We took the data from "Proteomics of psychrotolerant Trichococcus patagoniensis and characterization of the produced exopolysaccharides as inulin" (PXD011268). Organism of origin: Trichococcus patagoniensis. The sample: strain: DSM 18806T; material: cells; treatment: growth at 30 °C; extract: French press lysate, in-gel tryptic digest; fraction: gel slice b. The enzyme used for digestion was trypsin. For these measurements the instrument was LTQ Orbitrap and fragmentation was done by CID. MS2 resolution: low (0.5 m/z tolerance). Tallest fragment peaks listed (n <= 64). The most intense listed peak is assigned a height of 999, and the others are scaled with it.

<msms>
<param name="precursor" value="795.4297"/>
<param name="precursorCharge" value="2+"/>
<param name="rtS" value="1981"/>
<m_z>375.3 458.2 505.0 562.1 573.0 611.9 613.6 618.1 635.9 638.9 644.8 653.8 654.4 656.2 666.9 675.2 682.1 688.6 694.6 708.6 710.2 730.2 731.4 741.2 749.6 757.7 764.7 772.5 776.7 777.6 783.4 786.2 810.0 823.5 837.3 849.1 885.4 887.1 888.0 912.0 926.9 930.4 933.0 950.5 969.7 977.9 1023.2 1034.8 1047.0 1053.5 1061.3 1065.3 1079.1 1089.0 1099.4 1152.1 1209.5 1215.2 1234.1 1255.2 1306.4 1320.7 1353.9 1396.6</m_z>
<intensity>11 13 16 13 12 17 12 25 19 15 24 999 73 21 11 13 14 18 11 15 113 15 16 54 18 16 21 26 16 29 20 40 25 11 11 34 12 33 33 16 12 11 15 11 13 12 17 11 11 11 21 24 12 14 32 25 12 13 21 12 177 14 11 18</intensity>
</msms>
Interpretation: GIIPGSSEPITYEVK
Match confidence: confident, 99%
Modified residues: none | Theoretical neutral mass: 1588.8348 Da | Matched intensity: 60% | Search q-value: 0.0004 | Source protein: Zinc metalloprotease (C8U37_1099, A0A2T5IK96) | Location: 125-139 | Observed mass: 1588.845 Da
Fragment assignments: 653.8 = y12^2+ | 1306.4 = y12 | 710.2 = y13^2+ | 741.2 = b8 | 786.2 = precursor-H2O^2+ | 849.1 = y7 | 644.8 = y12-H2O^2+ | 1065.3 = y9